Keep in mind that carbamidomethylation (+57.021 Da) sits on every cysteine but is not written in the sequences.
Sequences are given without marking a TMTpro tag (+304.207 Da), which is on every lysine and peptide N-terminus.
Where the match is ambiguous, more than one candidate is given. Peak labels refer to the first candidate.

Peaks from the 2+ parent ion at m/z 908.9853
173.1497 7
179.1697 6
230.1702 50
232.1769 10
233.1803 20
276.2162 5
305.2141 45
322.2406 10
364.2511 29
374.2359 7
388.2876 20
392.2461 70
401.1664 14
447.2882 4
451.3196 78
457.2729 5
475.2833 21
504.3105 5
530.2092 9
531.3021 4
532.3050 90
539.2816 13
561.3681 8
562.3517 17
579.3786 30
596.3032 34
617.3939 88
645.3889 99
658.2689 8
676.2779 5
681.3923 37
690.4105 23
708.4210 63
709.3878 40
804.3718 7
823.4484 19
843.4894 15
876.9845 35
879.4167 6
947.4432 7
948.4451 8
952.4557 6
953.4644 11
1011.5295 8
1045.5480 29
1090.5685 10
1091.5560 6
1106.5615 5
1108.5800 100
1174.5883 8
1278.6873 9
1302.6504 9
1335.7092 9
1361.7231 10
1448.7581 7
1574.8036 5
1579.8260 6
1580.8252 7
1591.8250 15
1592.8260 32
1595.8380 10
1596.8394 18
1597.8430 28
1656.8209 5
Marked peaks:
  451.3196 y1 +K
  579.3786 y2 +Q
  708.4210 y3 +E
  823.4484 y4 +D
  1011.5295 y6 +TS
  1108.5800 y7 +P
  1278.6873 y9 +GL
  392.2461 b1 +S
  539.2816 b2 +M[Oxidation]
  596.3032 b3 +G
  709.3878 b4 +L
  561.3681 y2-H2O
  562.3517 y2-NH3
  690.4105 y3-H2O
  1090.5685 y7-H2O
  1361.7231 y10-CH4SO
  475.2833 b2-CH4SO
  532.3050 b3-CH4SO
  645.3889 b4-CH4SO
  843.4894 b6-CH4SO
  1045.5480 b8-CH4SO
  1174.5883 b9-CH4SO
  1302.6504 b10-CH4SO
  364.2511 a1
  681.3923 a4
  876.9845 prec-CH4SO++
  401.1664 PTSD internal
  530.2092 PTSDE internal
  658.2689 PTSDEQ internal
  305.2141 whole tag
Rank 1: SM[Oxidation]GLPTSDEQK, 99%
Chemical formula: C64[13C]14H131N15[15N]4O27S; Calculated monoisotopic mass: 1815.9534 Da; Species: Rattus norvegicus

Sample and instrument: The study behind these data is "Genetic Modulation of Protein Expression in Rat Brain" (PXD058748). organism=Rattus norvegicus. The sample: material: whole brain. Digest: trypsin. Spectra were acquired by HCD fragmentation; the instrument was Orbitrap Fusion.